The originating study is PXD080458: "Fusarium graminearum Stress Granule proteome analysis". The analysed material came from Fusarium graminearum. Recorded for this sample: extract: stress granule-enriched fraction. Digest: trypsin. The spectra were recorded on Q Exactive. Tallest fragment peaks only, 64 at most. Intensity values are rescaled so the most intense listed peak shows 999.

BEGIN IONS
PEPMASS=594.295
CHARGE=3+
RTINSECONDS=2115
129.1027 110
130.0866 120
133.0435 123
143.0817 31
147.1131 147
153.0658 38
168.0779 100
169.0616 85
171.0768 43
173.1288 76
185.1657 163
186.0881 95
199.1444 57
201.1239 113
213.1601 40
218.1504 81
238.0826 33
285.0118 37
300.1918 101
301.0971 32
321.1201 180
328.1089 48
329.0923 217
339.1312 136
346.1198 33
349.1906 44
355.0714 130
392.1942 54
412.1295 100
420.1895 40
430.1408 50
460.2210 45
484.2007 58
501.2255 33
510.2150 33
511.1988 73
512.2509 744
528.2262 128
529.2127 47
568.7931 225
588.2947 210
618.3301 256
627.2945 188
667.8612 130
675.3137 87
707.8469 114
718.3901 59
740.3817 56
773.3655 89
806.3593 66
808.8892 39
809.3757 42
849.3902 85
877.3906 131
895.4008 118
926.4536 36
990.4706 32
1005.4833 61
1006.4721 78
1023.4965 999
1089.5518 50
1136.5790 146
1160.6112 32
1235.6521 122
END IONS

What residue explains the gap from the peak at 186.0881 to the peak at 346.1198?
The interval measures 160.0317 and matches cysteine (C) with carbamidomethylation, residue mass 160.0306.

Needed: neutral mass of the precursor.
1779.863 Da, i.e. (m/z − 1.00728) × 3.

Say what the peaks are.
147.11: y1 +K | 218.15: y2 +A | 349.19: y3 +M | 1023.50: y8 | 512.25: y8 2+ | 1136.58: y9 +I | 568.79: y9 2+ | 1235.65: y10 +V | 618.33: y10 2+ | 667.86: y11 2+ +V | 718.39: y12 2+ +T | 186.09: b2 +QG | 346.12: b3 +C(+57.02) | 129.10: y1-H2O | 130.09: y1-NH3 | 201.12: y2-NH3 | 460.22: y4-H2O | 1005.48: y8-H2O | 1006.47: y8-NH3 | 168.08: b2-H2O | 169.06: b2-NH3 | 328.11: b3-H2O | 329.09: b3-NH3 | 430.14: b4-NH3 | 528.23: b5-H2O | 529.21: b5-NH3 | 627.29: b6-H2O | 740.38: b7-H2O | 707.85: b12-H2O 2+ | 773.37: b13-H2O 2+ | 808.89: b14-H2O 2+ | 809.38: b14-NH3 2+ | 588.29: precursor-H2O 3+ | 185.17: internal-VI-CO | 199.14: internal-VV | 213.16: internal-VI | 300.19: internal-TVV | 675.31: internal-PYREE | 133.04: immonium C(cam)

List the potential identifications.
QGC(+57.02)TVVIPYREEMAK
Conf.: 99%

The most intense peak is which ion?
The peak at m/z 1023.4965 is assigned to y8, which represents the last 8 residues (PYREEMAK), charge 1+.

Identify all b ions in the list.
b2 and b3.